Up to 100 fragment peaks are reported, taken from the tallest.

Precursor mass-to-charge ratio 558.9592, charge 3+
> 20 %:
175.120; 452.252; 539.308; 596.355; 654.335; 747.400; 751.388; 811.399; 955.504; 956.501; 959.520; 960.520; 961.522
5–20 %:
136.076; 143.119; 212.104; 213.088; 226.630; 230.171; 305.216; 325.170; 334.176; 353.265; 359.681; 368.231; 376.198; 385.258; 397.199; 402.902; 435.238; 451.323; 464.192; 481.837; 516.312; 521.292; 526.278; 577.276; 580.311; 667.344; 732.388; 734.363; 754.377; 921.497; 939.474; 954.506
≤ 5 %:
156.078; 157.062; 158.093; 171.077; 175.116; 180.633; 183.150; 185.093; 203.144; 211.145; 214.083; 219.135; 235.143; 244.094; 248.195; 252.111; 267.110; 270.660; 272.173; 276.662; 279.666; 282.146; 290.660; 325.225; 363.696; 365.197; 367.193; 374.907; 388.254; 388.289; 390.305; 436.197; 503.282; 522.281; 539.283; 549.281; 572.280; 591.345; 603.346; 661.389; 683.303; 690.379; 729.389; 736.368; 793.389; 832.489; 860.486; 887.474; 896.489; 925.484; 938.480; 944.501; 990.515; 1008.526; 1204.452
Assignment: [TMTpro]-M[Oxidation]QSSGIPDGGHIR
Assignment confidence: 99%
Modifications: a TMTpro tag on the N-terminus and oxidation on M1
Formula: C63[13C]7H116N20[15N]2O23S
Precursor mass error: +4.6 ppm
Bond coverage: 9 of 12
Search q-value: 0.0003
Taxon: Mus musculus
Annotated peaks: 175.120 y1, 539.308 y5, 654.335 y6, 751.388 y7, 376.198 y7²⁺, 921.497 y9, 1008.526 y10, 452.252 b1, 580.311 b2, 667.344 b3, 754.377 b4, 811.399 b5, 158.093 y1-NH3, 522.281 y5-NH3, 734.363 y7-NH3, 367.193 y7-H2O²⁺, 990.515 y10-H2O, 539.283 y11-H2O²⁺, 516.312 b2-CH4SO, 603.346 b3-CH4SO, 690.379 b4-CH4SO, 736.368 b4-H2O, 747.400 b5-CH4SO, 793.389 b5-H2O, 860.486 b6-CH4SO, 183.150 internal IP-CO, 185.093 internal PD-CO, 211.145 internal IP, 213.088 internal PD, 252.111 internal GGH, 365.197 internal GGHI, 464.192 internal PDGGH, 577.276 internal PDGGHI, 305.216 whole tag

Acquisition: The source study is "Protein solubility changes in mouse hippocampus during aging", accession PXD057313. Sample origin: Mus musculus. The sample: run type: fraction series; material: hippocampus; fraction: 27. Protease used: trypsin. Acquisition: HCD on Orbitrap Exploris 480.